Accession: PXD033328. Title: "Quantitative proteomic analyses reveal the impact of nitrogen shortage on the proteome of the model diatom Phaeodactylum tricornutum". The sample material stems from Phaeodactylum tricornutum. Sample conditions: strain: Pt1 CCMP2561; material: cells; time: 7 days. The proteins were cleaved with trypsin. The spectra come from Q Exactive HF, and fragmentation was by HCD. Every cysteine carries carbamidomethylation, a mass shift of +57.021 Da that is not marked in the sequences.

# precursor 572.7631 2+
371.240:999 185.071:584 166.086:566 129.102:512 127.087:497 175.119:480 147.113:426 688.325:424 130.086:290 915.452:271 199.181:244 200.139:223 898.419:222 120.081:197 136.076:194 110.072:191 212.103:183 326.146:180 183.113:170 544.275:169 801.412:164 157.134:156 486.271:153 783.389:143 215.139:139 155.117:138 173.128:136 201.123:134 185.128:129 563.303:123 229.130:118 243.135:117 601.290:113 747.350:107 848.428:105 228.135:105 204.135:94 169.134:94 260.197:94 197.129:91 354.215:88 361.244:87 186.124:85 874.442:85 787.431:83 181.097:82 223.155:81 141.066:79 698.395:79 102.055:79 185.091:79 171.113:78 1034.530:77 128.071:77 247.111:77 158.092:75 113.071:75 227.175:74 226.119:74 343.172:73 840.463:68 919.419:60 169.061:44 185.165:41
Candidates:
1) VM[+15.9949]DGYSDTLK 90%
Mods: oxidation on M2; Elemental formula: C48H77N11O19S; Mass error: -0.1 ppm; Bond coverage: 6 of 9; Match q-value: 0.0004; Residues whose order the peaks leave open: V1-M2, G4-Y5, S6-D7
Labelled peaks: 129.102 [y1-H2O+], 130.086 [y1-NH3+], 136.076 [immonium Y], 147.113 [y1+], 183.113 [b2-CH4SO+], 247.111 [b2+], 260.197 [y2+], 361.244 [y3+], 563.303 [y5+], 783.389 [y7+], 898.419 [y8+]